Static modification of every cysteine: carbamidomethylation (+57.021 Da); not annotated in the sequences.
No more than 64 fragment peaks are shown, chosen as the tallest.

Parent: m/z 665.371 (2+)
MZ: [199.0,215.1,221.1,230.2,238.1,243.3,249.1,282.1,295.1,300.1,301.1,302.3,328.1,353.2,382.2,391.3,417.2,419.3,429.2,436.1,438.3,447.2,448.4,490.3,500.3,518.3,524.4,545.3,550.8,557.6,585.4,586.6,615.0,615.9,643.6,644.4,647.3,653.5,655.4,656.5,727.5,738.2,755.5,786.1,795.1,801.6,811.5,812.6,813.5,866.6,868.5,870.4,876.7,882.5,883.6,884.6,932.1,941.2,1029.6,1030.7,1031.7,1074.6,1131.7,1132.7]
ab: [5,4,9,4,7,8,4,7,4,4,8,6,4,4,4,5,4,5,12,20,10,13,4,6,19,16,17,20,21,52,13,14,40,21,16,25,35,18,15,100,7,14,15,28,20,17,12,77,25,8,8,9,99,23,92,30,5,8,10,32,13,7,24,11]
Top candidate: TPTFAGGLFSISK(+4.03)
Conf.: 99%
Modifications: a SILAC label on K13; Formula: C62H92[2H]4N14O18; Share of listed intensity explained: 50%; Backbone bonds with an ion: 9 of 12; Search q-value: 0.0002; Organism: Homo sapiens; Observed mass: 1328.727 Da
Fragment ions:
199.0 b2
238.1 y2
282.1 b3-H2O
300.1 b3
419.3 a4
429.2 b4-H2O
438.3 y4
447.2 b4
448.4 b4+i
490.3 a5
500.3 b5-H2O
518.3 b5
585.4 y5
615.0 y12^2
656.5 parent-H2O^2
727.5 b8-H2O
755.5 y7
812.6 y8
813.5 y8+i
866.6 y9-NH3
883.6 y9
884.6 y9+i
1030.7 y10
1031.7 y10+i
1074.6 b11-H2O
1131.7 y11
1132.7 y11+i

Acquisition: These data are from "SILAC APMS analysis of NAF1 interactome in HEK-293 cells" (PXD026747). The sample analysed here came from Homo sapiens. Sample details: strain: Flp-In T-REx 293; material: cells; time: 3 h induction. The sample was digested using trypsin. Note that the instrument was LTQ Orbitrap Elite. Fragments were measured at unit resolution, so match them within 0.5 m/z.